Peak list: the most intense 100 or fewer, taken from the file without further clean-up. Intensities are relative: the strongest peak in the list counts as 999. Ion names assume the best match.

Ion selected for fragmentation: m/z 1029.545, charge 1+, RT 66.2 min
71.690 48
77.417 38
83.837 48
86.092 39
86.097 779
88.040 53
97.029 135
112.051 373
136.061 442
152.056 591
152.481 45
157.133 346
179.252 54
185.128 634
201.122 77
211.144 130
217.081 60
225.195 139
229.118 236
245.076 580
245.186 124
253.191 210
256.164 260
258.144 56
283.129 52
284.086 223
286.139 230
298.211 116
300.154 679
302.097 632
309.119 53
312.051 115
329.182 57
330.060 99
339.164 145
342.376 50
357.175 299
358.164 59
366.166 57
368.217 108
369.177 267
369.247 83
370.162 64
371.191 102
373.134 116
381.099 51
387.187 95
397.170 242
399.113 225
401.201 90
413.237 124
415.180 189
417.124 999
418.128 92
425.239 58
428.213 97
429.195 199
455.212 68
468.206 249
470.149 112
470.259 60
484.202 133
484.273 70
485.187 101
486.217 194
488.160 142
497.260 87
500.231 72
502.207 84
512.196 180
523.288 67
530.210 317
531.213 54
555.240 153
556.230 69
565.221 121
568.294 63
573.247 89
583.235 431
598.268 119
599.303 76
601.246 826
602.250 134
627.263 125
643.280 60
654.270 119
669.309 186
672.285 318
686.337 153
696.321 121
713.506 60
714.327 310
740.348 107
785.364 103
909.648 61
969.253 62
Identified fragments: 86.097: immonium L/I; 88.040: immonium D; 157.133: a2; 185.128: b2; 245.186: y2; 284.086: internal-DEG-H2O; 286.139: internal-GDI; 298.211: y3-H2O; 300.154: b3; 302.097: internal-DEG; 357.175: internal-GDIA; 401.201: a4; 413.237: internal-DIAL; 415.180: internal-LDEG; 417.124: internal-DEGD; 418.128: internal-DEGD isotope; 429.195: b4; 468.206: b5-H2O; 486.217: b5; 573.247: a6; 583.235: b6-H2O; 601.246: b6; 602.250: b6 isotope; 686.337: a7; 696.321: b7-H2O; 714.327: b7; 785.364: b8
Proposed sequence: ALDEGDIALL
Confidence: very high, 99%
Could also be: none in contention
Mods: none
Calculated mass: 1028.5390 Da
Intensity explained: 48%
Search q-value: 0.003
Protein: 26S proteasome regulatory subunit 7 (PSMC2, P35998)
Location: 24-33
Species: Homo sapiens
Stretches of unproven order: A1-L2

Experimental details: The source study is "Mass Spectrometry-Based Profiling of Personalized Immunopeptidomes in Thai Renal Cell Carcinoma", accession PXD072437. The sample derives from Homo sapiens. Recorded for this sample: material: kidney tumour tissue; clinical group: renal cell carcinoma; extract: HLA class I immunopeptides (W6/32 immunoprecipitation); fraction: 6. A protease was not used on the sample before the peptides were measured. MS/MS acquired on Q Exactive HF.